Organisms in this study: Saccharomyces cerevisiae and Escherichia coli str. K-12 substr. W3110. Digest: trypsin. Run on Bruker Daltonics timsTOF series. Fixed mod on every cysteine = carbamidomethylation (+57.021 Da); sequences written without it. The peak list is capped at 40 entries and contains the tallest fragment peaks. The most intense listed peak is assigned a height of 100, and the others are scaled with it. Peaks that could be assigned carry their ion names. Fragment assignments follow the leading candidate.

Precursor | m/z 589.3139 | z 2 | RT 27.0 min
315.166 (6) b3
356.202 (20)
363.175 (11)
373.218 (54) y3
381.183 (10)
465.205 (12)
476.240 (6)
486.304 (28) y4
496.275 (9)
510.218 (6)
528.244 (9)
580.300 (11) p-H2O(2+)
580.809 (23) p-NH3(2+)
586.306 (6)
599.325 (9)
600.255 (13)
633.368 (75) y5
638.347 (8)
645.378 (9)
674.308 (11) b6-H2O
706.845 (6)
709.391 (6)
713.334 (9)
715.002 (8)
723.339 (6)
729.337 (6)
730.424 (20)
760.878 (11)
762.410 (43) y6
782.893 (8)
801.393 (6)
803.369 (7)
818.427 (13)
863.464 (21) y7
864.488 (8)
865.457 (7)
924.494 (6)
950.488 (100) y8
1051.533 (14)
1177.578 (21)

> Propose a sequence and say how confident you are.
QVSTEFIPTR
Conf.: 99%

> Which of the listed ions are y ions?
y3, y4, y5, y6, y7 and y8.